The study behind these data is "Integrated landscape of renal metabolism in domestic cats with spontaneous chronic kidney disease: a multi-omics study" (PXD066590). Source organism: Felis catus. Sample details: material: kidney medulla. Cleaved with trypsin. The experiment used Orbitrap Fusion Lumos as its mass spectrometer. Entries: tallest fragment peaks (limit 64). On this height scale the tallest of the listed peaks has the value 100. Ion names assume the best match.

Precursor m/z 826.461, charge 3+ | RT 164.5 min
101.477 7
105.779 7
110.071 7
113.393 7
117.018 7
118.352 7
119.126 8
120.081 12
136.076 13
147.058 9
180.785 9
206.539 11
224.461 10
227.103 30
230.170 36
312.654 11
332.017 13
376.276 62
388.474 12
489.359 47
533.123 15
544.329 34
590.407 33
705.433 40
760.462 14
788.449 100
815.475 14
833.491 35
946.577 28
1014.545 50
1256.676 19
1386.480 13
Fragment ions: 376.276 y(1) +K(tmt); 489.359 y(2) +I; 590.407 y(3) +T; 705.433 y(4) +D; 833.491 y(5) +Q; 946.577 y(6) +L; 544.329 b(3) +(tmt)-NIS; 788.449 b(5) +PF; 1014.545 b(7) +PE; 1256.676 b(9) +LE; 815.475 y(5)-H2O; 227.103 internal PE; 120.081 Imm-F; 230.170 tag ion
Best match: (tmt)-NISPFPELEQFLQDTIK(tmt) [0.99]
PTMs: a TMT 6/10/11-plex tag on the N-terminus and a TMT 6/10/11-plex tag on K17
Molecular formula: C109[13C]8H183N23[15N]2O33
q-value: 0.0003
Species: Felis catus
Measured neutral mass: 2476.361 Da
Residues the ladder does not order: N1-S3, P4-F5, P6-E7, L8-E9, Q10-F11